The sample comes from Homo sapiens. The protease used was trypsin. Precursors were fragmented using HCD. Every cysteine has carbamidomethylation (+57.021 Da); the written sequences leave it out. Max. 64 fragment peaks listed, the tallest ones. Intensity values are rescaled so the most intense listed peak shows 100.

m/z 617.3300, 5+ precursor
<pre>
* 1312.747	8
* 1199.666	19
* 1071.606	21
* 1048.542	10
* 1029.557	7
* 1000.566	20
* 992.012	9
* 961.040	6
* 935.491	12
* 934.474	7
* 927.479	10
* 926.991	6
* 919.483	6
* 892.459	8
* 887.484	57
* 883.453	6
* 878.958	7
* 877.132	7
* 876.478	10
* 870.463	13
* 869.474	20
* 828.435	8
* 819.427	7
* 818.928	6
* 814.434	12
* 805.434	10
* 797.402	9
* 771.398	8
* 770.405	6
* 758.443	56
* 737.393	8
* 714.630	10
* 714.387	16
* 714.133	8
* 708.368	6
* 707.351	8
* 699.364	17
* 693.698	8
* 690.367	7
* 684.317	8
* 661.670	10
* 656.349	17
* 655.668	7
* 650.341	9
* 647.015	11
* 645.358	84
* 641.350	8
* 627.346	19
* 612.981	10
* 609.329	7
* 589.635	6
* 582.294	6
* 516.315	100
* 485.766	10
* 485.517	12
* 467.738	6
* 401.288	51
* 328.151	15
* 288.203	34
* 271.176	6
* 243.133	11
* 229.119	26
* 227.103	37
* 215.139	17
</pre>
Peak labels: int TL 215.139, int PE 227.103, b2 229.119, int EL 243.133, y2-NH3 271.176, y2 288.203, int PET 328.151, y3 401.288, y4 516.315, y5-H2O 627.346, y5 645.358, int PETLNE 684.317, y6 758.443, y7-H2O 869.474, y7-NH3 870.463, y22^3 876.478, y7 887.484, y8 1000.566, y9 1071.606, y10 1199.666, y11 1312.747
ID: DLPETLNELHLDHNKIQAIELEDLLR at M+1 (confidence 55%); else DLPETLNELHLDHN(+0.98)KIQAIELEDLLR (confidence 25%); else another sequence or form (confidence 20%)
From protein: Biglycan (BGN, P21810); Location: 226-251